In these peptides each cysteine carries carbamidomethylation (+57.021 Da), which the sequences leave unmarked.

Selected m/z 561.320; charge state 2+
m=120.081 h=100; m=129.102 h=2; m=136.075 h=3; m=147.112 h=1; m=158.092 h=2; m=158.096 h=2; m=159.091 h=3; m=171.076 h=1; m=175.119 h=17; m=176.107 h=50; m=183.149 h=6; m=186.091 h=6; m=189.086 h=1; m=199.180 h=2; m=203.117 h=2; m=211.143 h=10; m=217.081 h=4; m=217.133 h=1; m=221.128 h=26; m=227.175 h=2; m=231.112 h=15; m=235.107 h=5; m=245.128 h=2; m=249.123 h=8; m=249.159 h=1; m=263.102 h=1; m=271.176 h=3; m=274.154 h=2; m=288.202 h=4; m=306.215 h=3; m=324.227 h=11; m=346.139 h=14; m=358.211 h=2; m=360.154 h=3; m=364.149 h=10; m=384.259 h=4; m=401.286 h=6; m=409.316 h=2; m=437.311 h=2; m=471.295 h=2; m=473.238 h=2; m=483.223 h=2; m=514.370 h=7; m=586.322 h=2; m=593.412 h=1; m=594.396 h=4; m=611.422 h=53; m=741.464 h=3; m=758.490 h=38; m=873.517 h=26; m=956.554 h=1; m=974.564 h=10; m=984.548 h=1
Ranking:
1. FTDFPLLIR 99%
Modifications: none
Formula: C55H84N12O13
Monoisotopic mass: 1120.6281 Da
Bond coverage: 8 of 8
Observed mass: 1120.625 Da
Peak assignments: 175.119 -> y1+, 288.202 -> y2+, 401.286 -> y3+, 514.370 -> y4+, 611.422 -> y5+, 306.215 -> y5++, 758.490 -> y6+, 873.517 -> y7+, 974.564 -> y8+, 249.123 -> b2+, 364.149 -> b3+, 158.092 -> y1-NH3+, 271.176 -> y2-NH3+, 384.259 -> y3-NH3+, 594.396 -> y5-NH3+, 741.464 -> y6-NH3+, 956.554 -> y8-H2O+, 231.112 -> b2-H2O+, 346.139 -> b3-H2O+, 221.128 -> a2+, 183.149 -> int. PL-CO, 189.086 -> int. TD-CO, 199.180 -> int. LL-CO, 211.143 -> int. PL, 217.081 -> int. TD, 217.133 -> int. FP-CO, 227.175 -> int. LL, 235.107 -> int. DF-CO, 245.128 -> int. FP, 263.102 -> int. DF, 324.227 -> int. PLL, 358.211 -> int. FPL, 360.154 -> int. DFP, 437.311 -> int. PLLI, 471.295 -> int. FPLL, 473.238 -> int. DFPL, 120.081 -> immonium F

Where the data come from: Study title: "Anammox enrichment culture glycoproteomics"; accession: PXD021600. The study's record names Candidatus Kuenenia stuttgartensis and Candidatus Brocadia sapporoensis. Recorded for this sample: material: enrichment culture biomass. Protease used: trypsin. Instrument: Q Exactive (fragmentation by HCD).